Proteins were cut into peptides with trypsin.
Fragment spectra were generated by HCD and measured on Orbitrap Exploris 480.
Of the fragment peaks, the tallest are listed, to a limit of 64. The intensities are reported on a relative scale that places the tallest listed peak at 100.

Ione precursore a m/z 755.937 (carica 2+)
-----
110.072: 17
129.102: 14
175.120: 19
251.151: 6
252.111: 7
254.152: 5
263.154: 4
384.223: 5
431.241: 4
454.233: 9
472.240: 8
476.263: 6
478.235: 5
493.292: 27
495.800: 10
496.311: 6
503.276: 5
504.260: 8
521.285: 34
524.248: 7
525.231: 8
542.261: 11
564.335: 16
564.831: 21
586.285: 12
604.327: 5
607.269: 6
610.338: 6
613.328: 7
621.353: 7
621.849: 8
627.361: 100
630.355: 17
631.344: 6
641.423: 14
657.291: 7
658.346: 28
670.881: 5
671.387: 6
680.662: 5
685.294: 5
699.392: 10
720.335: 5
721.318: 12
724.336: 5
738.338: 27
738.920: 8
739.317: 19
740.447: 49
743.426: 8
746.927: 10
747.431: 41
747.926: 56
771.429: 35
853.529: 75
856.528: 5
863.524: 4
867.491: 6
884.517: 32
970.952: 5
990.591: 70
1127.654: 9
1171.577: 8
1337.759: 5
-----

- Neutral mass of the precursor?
  Result 1509.859 Da; calc: (m/z − 1.00728) × 2.

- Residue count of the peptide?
  It contains 14 residues.

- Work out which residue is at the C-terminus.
  The residue is arginine (R).

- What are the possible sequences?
  LGVNHHLIPVNAAR (99%)

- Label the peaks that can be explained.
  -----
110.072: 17 [imm(H)]
129.102: 14 [none]
175.120: 19 [y1]
251.151: 6 [int HL]
252.111: 7 [int NH]
254.152: 5 [none]
263.154: 4 [none]
384.223: 5 [b4]
431.241: 4 [y4]
454.233: 9 [none]
472.240: 8 [none]
476.263: 6 [none]
478.235: 5 [none]
493.292: 27 [a5]
495.800: 10 [y9 2+]
496.311: 6 [none]
503.276: 5 [b5-H2O]
504.260: 8 [b5-NH3]
521.285: 34 [b5]
524.248: 7 [none]
525.231: 8 [none]
542.261: 11 [none]
564.335: 16 [y10 2+]
564.831: 21 [none]
586.285: 12 [none]
604.327: 5 [none]
607.269: 6 [none]
610.338: 6 [y6-NH3]
613.328: 7 [none]
621.353: 7 [y11 2+]
621.849: 8 [none]
627.361: 100 [y6]
630.355: 17 [a6]
631.344: 6 [none]
641.423: 14 [none]
657.291: 7 [none]
658.346: 28 [b6]
670.881: 5 [y12 2+]
671.387: 6 [y12 2+ isotope]
680.662: 5 [none]
685.294: 5 [none]
699.392: 10 [y13 2+]
720.335: 5 [none]
721.318: 12 [none]
724.336: 5 [none]
738.338: 27 [none]
738.920: 8 [none]
739.317: 19 [none]
740.447: 49 [y7]
743.426: 8 [none]
746.927: 10 [prec-H2O 2+]
747.431: 41 [prec-NH3 2+]
747.926: 56 [prec-NH3 2+ isotope]
771.429: 35 [b7]
853.529: 75 [y8]
856.528: 5 [none]
863.524: 4 [none]
867.491: 6 [b8-NH3]
884.517: 32 [b8]
970.952: 5 [none]
990.591: 70 [y9]
1127.654: 9 [y10]
1171.577: 8 [none]
1337.759: 5 [none]
-----

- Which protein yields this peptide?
  Catalase (C3Y92_04790, A0A4P6HIF8, Solidesulfovibrio carbinolicus), residues 344 to 357.

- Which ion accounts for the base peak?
  m/z 627.361 is assigned as y6, that is, the last 6 residues (PVNAAR), charge 1+.

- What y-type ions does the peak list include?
  y1, y4, y6, y7, y8, y9, y10, y11, y12 and y13.

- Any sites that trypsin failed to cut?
  No.